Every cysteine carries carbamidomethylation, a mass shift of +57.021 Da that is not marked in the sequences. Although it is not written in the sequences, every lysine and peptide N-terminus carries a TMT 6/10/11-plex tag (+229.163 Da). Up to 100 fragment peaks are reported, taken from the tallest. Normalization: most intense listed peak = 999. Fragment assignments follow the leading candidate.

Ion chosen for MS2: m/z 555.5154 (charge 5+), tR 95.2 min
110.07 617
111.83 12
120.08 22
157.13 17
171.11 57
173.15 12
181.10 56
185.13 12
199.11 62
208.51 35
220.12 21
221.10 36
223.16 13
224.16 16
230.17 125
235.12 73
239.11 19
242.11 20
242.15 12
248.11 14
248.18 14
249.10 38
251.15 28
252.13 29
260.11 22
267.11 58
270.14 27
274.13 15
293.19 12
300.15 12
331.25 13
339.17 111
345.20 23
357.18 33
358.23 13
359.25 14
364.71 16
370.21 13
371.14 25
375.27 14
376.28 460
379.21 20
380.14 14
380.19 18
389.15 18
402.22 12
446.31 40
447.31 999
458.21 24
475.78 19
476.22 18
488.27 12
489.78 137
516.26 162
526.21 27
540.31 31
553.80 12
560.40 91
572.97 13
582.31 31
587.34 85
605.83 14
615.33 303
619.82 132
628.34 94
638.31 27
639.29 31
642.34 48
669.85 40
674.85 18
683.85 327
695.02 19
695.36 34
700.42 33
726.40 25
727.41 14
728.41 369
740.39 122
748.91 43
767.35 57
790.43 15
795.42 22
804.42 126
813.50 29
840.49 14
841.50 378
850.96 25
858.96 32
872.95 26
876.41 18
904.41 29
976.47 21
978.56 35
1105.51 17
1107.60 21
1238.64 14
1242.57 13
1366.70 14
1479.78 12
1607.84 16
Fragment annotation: [(376.28, "y1"), (447.31, "y2"), (224.16, "y2 2+"), (560.40, "y3"), (345.20, "b1"), (402.22, "b2"), (516.26, "b3"), (615.33, "b4"), (728.41, "b5"), (841.50, "b6"), (978.56, "b7"), (489.78, "b7 2+"), (1107.60, "b8"), (1238.64, "b9"), (619.82, "b9 2+"), (1366.70, "b10"), (683.85, "b10 2+"), (1479.78, "b11"), (740.39, "b11 2+"), (1607.84, "b12"), (804.42, "b12 2+"), (872.95, "b13 2+"), (582.31, "b13 3+"), (359.25, "y1-NH3"), (674.85, "b10-H2O 2+"), (795.42, "b12-H2O 2+"), (488.27, "a3"), (587.34, "a4"), (700.42, "a5"), (813.50, "a6"), (157.13, "int. IA-CO"), (171.11, "int. PT-CO"), (181.10, "int. PT-H2O"), (185.13, "int. IA"), (199.11, "int. PT"), (223.16, "int. LH-CO"), (235.12, "int. HP"), (239.11, "int. HE-CO"), (242.15, "int. QI"), (249.10, "int. HE-H2O"), (251.15, "int. LH"), (252.13, "int. PTA-H2O"), (260.11, "int. MQ"), (267.11, "int. HE"), (270.14, "int. PTA"), (357.18, "int. PTAS"), (370.21, "int. QIQ"), (371.14, "int. EMQ-H2O"), (379.21, "int. IQH"), (380.19, "int. LHE"), (389.15, "int. EMQ"), (526.21, "int. HEMQ"), (110.07, "imm. H"), (230.17, "intact tag")]
Possible sequences:
#1 DGNVLLHEMQIQHPTASLIAK (99%)
PTMs: only the fixed ones; Theoretical neutral mass: 2772.5362 Da; Bond coverage: 16 of 20; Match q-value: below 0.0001; Source protein: T-complex protein 1 subunit zeta (CCT6A, P40227); Residues: 59-79

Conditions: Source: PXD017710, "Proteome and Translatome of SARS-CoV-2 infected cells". Species sampled: Homo sapiens. enzyme=trypsin. Note that the data were acquired on Q Exactive HF with HCD fragmentation.